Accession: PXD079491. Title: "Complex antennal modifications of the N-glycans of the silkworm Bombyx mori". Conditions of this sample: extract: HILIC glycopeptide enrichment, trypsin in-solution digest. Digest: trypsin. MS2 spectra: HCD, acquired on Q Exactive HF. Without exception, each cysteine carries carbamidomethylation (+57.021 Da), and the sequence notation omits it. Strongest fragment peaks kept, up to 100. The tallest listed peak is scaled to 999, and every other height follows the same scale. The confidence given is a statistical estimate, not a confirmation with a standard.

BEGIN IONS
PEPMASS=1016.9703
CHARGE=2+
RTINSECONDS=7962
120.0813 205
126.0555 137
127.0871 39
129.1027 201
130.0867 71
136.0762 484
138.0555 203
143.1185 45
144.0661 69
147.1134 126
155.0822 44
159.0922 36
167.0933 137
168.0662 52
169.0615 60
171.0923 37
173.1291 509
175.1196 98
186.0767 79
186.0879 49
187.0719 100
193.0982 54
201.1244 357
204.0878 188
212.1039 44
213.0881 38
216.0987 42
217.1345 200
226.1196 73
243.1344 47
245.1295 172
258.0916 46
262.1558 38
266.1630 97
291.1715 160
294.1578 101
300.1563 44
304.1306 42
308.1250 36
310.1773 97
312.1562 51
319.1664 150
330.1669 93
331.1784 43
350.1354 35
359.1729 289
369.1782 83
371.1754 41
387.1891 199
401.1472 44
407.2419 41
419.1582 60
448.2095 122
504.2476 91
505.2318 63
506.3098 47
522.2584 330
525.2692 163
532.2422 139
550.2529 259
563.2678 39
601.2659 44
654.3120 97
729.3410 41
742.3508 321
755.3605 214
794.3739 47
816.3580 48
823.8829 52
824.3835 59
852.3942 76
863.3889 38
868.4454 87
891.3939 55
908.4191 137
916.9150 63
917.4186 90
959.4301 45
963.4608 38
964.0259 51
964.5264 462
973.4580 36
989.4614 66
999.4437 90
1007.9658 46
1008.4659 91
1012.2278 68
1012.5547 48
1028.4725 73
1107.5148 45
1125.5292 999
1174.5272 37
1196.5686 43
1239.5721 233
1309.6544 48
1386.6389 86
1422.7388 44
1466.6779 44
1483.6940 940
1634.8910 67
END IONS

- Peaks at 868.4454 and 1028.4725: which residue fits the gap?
  The gap equals 160.0271 and corresponds to cysteine (C) with carbamidomethylation, which has a residue mass of 160.0306.

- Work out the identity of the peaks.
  {"immonium F": 120.0813, "y1-18": 129.1027, "y1-17": 130.0867, "immonium Y": 136.0762, "y1": 147.1134, "int. EG-18": 169.0615, "a2": 173.1291, "int. EG": 187.0719, "b2": 201.1244, "int. NP": 212.1039, "int. SQ": 216.0987, "int. PF-28": 217.1345, "int. LE": 243.1344, "int. PF": 245.1295, "int. PC": 258.0916, "int. LEG": 300.1563, "y2": 310.1773, "b3-18": 312.1562, "b3": 330.1669, "int. EGY": 350.1354, "int. PFN": 359.1729, "b4-18": 369.1782, "int. PCL": 371.1754, "b4": 387.1891, "a5": 522.2584, "y4": 525.2692, "b5-18": 532.2422, "b5": 550.2529, "y9^2": 563.2678, "int. PCLTE": 601.2659, "y5": 654.3120, "int. PFNPCL": 729.3410, "y12^2": 742.3508, "y6": 755.3605, "b7": 794.3739, "y13^2": 823.8829, "y13^2 isotope": 824.3835, "y14^2": 852.3942, "y7": 868.4454, "b8-17": 891.3939, "b8": 908.4191, "y15^2": 916.9150, "y15^2 isotope": 917.4186, "y16^2": 973.4580, "precursor-18^2": 1007.9658, "precursor-17^2": 1008.4659, "y8": 1028.4725, "y9-18": 1107.5148, "y9": 1125.5292, "y10": 1239.5721, "y11": 1386.6389, "y12-17": 1466.6779, "y12": 1483.6940}

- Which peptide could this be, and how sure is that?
  SLEGYPFNPCLTESQYK [99%]

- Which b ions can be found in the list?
  b2, b3, b4, b5, b7 and b8.

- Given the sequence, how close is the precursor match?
  Calculated m/z 1016.9697 implies an error of +0.6 ppm.

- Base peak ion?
  You are looking at y9 at m/z 1125.5292, which corresponds to the last 9 residues (PCLTESQYK), charge 1+.

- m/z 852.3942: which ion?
  m/z 852.3942 is identified as y14^2, representing the last 14 residues (GYPFNPCLTESQYK), charge 2+.